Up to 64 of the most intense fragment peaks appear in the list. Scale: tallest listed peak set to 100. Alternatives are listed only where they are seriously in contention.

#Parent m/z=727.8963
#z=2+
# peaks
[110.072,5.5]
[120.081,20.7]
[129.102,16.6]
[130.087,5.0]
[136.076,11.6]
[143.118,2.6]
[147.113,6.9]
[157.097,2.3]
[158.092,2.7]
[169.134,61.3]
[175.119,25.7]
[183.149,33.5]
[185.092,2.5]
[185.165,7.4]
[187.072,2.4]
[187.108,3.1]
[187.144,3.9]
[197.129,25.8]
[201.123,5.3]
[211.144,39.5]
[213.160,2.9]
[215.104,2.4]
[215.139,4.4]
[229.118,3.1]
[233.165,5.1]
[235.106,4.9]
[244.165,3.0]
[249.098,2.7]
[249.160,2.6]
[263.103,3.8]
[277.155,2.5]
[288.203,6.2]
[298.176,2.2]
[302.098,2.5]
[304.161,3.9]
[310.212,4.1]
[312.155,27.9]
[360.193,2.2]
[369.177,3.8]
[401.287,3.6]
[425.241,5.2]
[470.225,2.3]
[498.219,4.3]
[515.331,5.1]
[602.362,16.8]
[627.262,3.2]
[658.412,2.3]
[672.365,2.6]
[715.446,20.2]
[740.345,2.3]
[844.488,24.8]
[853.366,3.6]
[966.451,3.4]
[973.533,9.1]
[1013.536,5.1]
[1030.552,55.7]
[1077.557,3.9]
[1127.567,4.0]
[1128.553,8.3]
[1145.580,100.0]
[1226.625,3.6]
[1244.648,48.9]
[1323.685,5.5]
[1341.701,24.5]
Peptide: LPVDGEELSNILR
Conf.: very high, 99%
Alternatives: none
PTMs: none; Backbone bonds with an ion: 12 of 12; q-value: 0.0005; Precursor neutral mass: 1453.778 Da; Stretches of unproven order: none
Assigned peaks:
m/z 175.119: y1 +R
m/z 288.203: y2 +L
m/z 401.287: y3 +I
m/z 515.331: y4 +N
m/z 602.362: y5 +S
m/z 715.446: y6 +L
m/z 844.488: y7 +E
m/z 973.533: y8 +E
m/z 1030.552: y9 +G
m/z 1145.580: y10 +D
m/z 1244.648: y11 +V
m/z 1341.701: y12 +P
m/z 211.144: b2 +LP
m/z 310.212: b3 +V
m/z 425.241: b4 +D
m/z 740.345: b7 +GEE
m/z 158.092: y1-NH3
m/z 1127.567: y10-H2O
m/z 1128.553: y10-NH3
m/z 1323.685: y12-H2O
m/z 183.149: a2
m/z 169.134: internal PV-CO
m/z 187.072: internal GE
m/z 187.108: internal VD-CO
m/z 197.129: internal PV
m/z 201.123: internal LS
m/z 215.104: internal VD
m/z 302.098: internal DGE
m/z 312.155: internal PVD
m/z 369.177: internal PVDG
m/z 498.219: internal PVDGE
m/z 627.262: internal PVDGEE

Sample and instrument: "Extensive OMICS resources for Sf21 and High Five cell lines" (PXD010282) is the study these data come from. The study covers Spodoptera frugiperda and Trichoplusia ni. Recorded for this sample: strain: Sf21; material: cells; extract: tryptic peptides, high pH reversed-phase prefractionated; method: MaxQuant Andromeda peak list, HCD FTMS. The digesting enzyme was trypsin. The software merged each recognised isotope cluster into one peak at charge 1.